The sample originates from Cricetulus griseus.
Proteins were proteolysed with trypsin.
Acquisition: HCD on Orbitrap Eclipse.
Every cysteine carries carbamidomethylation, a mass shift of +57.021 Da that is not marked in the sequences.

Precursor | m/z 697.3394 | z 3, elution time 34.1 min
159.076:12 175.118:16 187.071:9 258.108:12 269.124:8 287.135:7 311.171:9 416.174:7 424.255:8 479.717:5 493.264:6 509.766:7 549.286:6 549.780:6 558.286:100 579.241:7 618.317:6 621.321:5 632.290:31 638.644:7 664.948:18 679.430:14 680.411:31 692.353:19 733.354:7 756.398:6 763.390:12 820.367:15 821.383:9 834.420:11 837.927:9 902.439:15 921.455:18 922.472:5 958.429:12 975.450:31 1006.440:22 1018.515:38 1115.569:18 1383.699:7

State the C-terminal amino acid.
K, lysine.

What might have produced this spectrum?
  TGQEYKPGNPPSAAAQSASTK - confident, 99%

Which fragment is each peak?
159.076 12 b(2)
175.118 16 ?
187.071 9 ?
258.108 12 int QE
269.124 8 b(3)-H2O
287.135 7 b(3)
311.171 9 ?
416.174 7 b(4)
424.255 8 ?
479.717 5 b(9)-NH3++
493.264 6 y(5)
509.766 7 y(11)++
549.286 6 y(12)-H2O++
549.780 6 y(12)-NH3++
558.286 100 y(12)++
579.241 7 b(5)
618.317 6 ?
621.321 5 y(6)
632.290 31 ?
638.644 7 ?
664.948 18 ?
679.430 14 ?
680.411 31 ?
692.353 19 y(7)
733.354 7 ?
756.398 6 y(16)++
763.390 12 y(8)
820.367 15 ?
821.383 9 ?
834.420 11 y(9)
837.927 9 y(17)++
902.439 15 y(18)++
921.455 18 y(10)
922.472 5 ?
958.429 12 b(9)-NH3
975.450 31 b(9)
1006.440 22 ?
1018.515 38 y(11)
1115.569 18 y(12)
1383.699 7 y(15)